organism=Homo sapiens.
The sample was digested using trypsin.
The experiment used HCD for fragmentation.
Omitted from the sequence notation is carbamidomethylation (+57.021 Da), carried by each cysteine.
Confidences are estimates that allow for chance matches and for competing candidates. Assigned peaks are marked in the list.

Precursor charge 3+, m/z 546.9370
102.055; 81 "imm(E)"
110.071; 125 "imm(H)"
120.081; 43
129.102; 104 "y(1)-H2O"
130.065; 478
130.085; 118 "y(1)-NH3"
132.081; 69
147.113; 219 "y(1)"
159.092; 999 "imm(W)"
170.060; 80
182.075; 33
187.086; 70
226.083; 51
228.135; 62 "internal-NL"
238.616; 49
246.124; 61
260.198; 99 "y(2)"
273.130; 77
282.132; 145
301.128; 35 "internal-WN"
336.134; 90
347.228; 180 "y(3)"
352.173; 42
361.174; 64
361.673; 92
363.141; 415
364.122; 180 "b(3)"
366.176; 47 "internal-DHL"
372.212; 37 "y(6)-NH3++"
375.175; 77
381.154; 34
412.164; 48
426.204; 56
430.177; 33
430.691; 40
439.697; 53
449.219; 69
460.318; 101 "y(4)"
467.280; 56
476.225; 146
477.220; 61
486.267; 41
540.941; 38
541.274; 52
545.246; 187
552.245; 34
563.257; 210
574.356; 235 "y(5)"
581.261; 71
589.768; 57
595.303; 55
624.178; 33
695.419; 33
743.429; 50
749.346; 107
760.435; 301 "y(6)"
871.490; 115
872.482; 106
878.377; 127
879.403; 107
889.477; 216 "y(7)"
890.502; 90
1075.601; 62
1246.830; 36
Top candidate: (pyro)-QDHLSWEWNLSIK
Match confidence: 99%
Mods: cyclisation to pyroglutamate on the N-terminus | Formula: C76H107N19O22 | Mass error: +3.3 ppm | Backbone bonds with an ion: 8 of 12 | From protein: Rho GDP-dissociation inhibitor 2 (ARHGDIB, P52566) | Measured neutral mass: 1637.789 Da | Residues whose order the peaks leave open: Q1-H3, L4-W6